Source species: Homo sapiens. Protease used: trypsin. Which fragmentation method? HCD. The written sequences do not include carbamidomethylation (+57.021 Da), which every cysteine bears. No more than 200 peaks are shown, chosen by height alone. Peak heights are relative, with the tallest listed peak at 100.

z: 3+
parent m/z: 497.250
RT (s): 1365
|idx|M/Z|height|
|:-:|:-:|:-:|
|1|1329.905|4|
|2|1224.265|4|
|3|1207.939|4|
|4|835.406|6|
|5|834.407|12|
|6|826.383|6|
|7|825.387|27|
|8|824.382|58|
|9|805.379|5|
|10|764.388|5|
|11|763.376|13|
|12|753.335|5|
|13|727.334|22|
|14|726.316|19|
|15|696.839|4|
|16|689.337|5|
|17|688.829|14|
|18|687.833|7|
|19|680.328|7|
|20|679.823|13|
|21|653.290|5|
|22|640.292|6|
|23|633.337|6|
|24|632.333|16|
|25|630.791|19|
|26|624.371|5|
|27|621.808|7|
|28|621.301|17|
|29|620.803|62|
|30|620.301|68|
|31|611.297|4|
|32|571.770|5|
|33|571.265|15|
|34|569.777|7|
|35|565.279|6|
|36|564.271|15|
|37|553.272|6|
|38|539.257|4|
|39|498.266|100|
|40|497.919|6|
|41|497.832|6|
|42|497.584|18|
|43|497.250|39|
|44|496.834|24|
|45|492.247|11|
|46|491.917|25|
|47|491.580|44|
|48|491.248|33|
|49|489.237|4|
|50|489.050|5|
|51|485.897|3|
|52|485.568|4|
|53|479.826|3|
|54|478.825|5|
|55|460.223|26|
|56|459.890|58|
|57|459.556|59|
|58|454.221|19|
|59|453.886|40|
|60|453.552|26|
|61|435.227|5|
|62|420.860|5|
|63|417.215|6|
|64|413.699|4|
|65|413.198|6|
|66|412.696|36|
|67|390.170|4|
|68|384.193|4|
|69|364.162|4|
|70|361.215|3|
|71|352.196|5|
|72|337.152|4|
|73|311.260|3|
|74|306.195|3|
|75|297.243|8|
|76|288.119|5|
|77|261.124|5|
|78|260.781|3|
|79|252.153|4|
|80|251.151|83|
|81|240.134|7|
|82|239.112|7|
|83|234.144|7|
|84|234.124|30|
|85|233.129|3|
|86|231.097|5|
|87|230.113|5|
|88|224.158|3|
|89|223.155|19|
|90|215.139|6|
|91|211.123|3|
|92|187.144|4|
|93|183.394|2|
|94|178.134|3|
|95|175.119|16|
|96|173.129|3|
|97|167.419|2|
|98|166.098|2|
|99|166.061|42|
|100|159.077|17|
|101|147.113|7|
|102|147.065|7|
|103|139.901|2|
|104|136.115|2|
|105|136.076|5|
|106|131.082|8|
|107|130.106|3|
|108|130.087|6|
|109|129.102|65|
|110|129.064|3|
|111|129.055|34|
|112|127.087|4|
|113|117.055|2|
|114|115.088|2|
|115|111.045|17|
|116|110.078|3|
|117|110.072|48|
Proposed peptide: IHTGEKPYECKK, probability 65% / anything else, probability 35%
Measured neutral mass: 1488.728 Da
Explained peaks:
147.11,y1
435.23,y3
564.27,y4
727.33,y5
824.38,y6
412.70,y6(2+)
569.78,y9(2+)
620.30,y10(2+)
688.83,y11(2+)
459.56,y11(3+)
251.15,b2
352.20,b3
129.10,y1-H2O
130.09,y1-NH3
611.30,y10-H2O(2+)
679.82,y11-H2O(2+)
223.16,a2
491.25,prec-H2O(3+)
491.58,prec-NH3(3+)
497.25,prec(3+)
131.08,TG-CO internal
159.08,TG internal
239.11,HT internal
288.12,TGE internal
110.07,Imm-H
136.08,Imm-Y
130.11,y1-H2O iso1
224.16,a2 iso1
252.15,b2 iso1
413.20,y6(2+) iso1
413.70,y6(2+) iso2
459.89,y11(3+) iso1
460.22,y11(3+) iso2
491.92,prec-NH3(3+) iso1
492.25,prec-NH3(3+) iso2
497.58,prec(3+) iso1
497.92,prec(3+) iso2
565.28,y4 iso1
620.80,y10(2+) iso1
621.30,y10(2+) iso2
621.81,y10(2+) iso3
680.33,y11-H2O(2+) iso1
689.34,y11(2+) iso1
825.39,y6 iso1
826.38,y6 iso2